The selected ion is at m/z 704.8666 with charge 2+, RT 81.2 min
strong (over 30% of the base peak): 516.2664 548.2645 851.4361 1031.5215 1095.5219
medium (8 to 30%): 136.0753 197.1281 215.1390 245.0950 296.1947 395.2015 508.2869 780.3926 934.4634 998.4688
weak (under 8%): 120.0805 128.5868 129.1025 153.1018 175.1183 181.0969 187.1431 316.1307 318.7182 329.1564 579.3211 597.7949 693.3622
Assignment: LTVPM[Oxidation]ASNALGYR
P(correct): 99%
Runners-up: nothing close
Modifications: oxidation on M5
Molecular formula: C61H101N17O19S
Protein: Ysc84 actin-binding domain-containing protein (CHLRE_12g541550v5, A0A2K3D6V3)
Protein positions: 27-39
Organism: Chlamydomonas reinhardtii
Measured neutral mass: 1407.719 Da
Annotated peaks:
m/z 136.08: immonium Y
m/z 175.12: y1
m/z 187.14: a2
m/z 197.13: b2-H2O
m/z 215.14: b2
m/z 245.10: internal-PM[Oxidation]
m/z 296.19: b3-H2O
m/z 316.13: internal-PM[Oxidation]A
m/z 395.20: y3
m/z 508.29: y4
m/z 516.27: y10-CH4SO++
m/z 548.26: y10++
m/z 579.32: y5
m/z 597.79: y11++
m/z 693.36: y6
m/z 780.39: y7
m/z 851.44: y8
m/z 998.47: y9
m/z 1031.52: y10-CH4SO
m/z 1095.52: y10

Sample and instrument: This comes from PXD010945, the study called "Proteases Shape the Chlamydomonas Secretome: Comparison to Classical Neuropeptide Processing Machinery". The biological material was derived from Chlamydomonas reinhardtii. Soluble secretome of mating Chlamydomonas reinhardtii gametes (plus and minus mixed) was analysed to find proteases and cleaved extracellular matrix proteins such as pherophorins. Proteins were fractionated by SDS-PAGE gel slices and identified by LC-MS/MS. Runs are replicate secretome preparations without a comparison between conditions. Experimental condition: material: soluble secretome of mating gametes; extract: SDS-PAGE gel slice, tryptic digest. The digesting enzyme was trypsin. Mass spectrometer used: Orbitrap Fusion.